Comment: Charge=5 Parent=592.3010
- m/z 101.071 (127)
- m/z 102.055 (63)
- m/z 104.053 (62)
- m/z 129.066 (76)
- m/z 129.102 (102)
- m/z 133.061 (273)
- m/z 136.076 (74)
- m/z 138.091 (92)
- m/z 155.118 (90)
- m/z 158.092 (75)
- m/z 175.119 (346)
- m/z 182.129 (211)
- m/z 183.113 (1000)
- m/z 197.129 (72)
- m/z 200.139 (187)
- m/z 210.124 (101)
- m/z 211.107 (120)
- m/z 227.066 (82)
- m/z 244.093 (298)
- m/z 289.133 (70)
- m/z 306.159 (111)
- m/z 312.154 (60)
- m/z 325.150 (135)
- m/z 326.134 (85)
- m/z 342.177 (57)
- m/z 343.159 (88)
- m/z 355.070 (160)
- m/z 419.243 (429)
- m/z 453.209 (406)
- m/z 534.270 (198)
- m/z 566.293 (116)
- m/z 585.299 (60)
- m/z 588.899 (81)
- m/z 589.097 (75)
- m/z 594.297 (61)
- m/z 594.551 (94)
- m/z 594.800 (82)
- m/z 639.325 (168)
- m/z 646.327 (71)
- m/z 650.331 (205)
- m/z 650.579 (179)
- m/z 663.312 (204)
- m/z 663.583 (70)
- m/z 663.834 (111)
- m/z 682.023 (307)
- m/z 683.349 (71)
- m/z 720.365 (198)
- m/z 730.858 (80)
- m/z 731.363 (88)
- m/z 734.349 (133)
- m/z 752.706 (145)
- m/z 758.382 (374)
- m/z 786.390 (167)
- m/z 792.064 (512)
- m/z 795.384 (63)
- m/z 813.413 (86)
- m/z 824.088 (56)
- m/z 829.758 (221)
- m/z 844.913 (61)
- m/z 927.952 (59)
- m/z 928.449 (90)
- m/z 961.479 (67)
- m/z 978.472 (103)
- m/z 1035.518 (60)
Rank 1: QVDQLTNDKARVEVERDNLAEDIMR - almost certain, 99%
Elemental formula: C121H205N39O45S; Share of listed intensity explained: 59%; Backbone bonds with an ion: 17 of 24; Protein: Vimentin (VIM, P08670); Position in protein: 160-184; Taxon: Homo sapiens
Peak assignments:
101.071  a1
102.055  imm(E)
104.053  imm(M)
158.092  y1-NH3
175.119  y1
200.139  a2
210.124  y3^2
211.107  b2-NH3
244.093  int DQ
289.133  y2-NH3
306.159  y2
325.150  b3-H2O
326.134  b3-NH3
343.159  b3
419.243  y3
453.209  b4-H2O
534.270  y4
566.293  b5-H2O
588.899  p-NH3^5
589.097  p-NH3^5 isotope
639.325  y16^3
663.312  y5
682.023  y17^3
720.365  y18^3
730.858  y12^2
731.363  y12^2 isotope
734.349  y6
758.382  y19^3
792.064  y20^3
795.384  y13^2
829.758  y21^3
844.913  y14^2
928.449  b24^3
961.479  y8

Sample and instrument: Organism of origin: Homo sapiens. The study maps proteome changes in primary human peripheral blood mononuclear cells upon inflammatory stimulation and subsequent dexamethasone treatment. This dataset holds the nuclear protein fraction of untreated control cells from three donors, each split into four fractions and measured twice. Digestion: trypsin. Peptides were fragmented with HCD.